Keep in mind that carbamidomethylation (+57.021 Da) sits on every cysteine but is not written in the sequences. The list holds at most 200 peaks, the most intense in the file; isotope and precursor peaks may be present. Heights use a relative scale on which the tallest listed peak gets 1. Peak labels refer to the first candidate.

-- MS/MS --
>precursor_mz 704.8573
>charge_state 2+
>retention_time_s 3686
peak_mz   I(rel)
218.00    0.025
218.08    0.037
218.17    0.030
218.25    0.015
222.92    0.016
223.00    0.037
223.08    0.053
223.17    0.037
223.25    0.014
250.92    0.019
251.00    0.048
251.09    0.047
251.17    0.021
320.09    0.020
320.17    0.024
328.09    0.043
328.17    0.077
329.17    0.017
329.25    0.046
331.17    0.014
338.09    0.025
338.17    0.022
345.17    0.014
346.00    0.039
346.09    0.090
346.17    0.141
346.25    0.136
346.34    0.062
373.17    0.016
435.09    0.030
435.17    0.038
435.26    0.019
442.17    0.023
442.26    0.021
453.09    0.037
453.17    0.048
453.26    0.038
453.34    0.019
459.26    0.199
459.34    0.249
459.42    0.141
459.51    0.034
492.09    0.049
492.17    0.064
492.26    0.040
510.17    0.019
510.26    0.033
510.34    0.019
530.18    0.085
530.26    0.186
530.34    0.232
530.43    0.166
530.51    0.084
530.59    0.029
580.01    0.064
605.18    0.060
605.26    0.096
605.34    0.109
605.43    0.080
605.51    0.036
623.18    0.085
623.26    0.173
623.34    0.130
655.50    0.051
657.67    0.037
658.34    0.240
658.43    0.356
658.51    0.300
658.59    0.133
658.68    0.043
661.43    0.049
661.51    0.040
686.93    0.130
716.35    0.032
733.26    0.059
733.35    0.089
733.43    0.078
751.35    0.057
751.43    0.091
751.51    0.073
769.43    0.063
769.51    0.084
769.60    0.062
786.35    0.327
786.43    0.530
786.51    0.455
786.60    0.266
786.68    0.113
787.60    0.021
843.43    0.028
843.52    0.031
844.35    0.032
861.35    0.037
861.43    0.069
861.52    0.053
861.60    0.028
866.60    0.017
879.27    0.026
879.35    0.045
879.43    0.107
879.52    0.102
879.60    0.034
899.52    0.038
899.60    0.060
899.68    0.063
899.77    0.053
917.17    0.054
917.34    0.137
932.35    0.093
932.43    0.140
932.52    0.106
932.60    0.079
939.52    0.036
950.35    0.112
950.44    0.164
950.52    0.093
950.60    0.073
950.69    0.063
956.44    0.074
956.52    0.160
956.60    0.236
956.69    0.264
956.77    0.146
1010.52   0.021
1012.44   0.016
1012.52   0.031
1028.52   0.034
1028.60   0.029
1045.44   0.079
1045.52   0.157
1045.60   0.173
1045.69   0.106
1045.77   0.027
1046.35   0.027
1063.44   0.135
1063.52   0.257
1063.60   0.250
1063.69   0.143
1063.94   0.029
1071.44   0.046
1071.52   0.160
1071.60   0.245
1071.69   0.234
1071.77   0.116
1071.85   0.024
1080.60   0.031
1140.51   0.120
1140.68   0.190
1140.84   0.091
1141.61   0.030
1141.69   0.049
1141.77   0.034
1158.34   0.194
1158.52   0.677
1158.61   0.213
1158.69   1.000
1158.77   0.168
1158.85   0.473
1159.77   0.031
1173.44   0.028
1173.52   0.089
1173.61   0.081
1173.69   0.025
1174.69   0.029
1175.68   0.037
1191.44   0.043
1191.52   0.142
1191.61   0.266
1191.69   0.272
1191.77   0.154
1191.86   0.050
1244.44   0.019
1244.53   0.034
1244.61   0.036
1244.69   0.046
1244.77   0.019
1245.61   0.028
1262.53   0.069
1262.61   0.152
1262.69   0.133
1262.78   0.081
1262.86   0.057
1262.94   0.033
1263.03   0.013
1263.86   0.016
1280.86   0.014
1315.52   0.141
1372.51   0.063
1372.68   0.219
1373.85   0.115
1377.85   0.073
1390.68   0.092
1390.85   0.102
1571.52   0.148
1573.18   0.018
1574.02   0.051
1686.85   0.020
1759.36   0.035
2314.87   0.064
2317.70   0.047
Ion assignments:
m/z 218.08: y2 +AK
m/z 346.17: y3 +Q
m/z 459.34: y4 +L
m/z 530.34: y5 +A
m/z 658.43: y6 +Q
m/z 786.43: y7 +Q
m/z 899.68: y8 +L
m/z 956.69: y9 +G
m/z 1071.60: y10 +D
m/z 1158.69: y11 +S
m/z 580.01: y11^2
m/z 661.43: y12^2 +Y
m/z 251.00: b2 +SY
m/z 338.09: b3 +S
m/z 453.17: b4 +D
m/z 510.26: b5 +G
m/z 623.26: b6 +L
m/z 751.43: b7 +Q
m/z 879.43: b8 +Q
m/z 950.44: b9 +A
m/z 1063.52: b10 +L
m/z 1191.69: b11 +Q
m/z 1262.61: b12 +A
m/z 328.17: y3-18
m/z 442.26: y4-17
m/z 769.51: y7-17
m/z 939.52: y9-17
m/z 1140.68: y11-18
m/z 320.17: b3-18
m/z 435.17: b4-18
m/z 492.17: b5-18
m/z 605.34: b6-18
m/z 733.35: b7-18
m/z 861.43: b8-18
m/z 932.43: b9-18
m/z 1045.60: b10-18
m/z 1173.52: b11-18
m/z 1244.69: b12-18
m/z 223.08: a2
Peptide: SYSDGLQQALQAK
Match probability: 0.99
Modifications: none
Chemical formula: C60H97N17O22
Precursor mass error: +0.5 ppm
Intensity explained: 30%
Cleavages seen: 12 of 12
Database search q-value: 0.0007
Neutral mass: 1407.700 Da

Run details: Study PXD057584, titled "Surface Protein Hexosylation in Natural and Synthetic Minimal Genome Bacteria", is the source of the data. Species listed for the study: Mycoplasmoides genitalium G37 and Mycoplasma mycoides subsp. capri str. GM12. Conditions of this sample: strain: JCVI-Syn3A; material: membrane-enriched cell fraction; genotype: synthetic minimal genome; medium: SP4 medium with 3 mg/mL maltose; time: stationary phase; extract: trypsin/Lys-C digest, C18 cleanup. Digest: trypsin. The instrument used was LTQ Orbitrap Velos Pro. The fragment scans are low resolution (about ±0.5 m/z).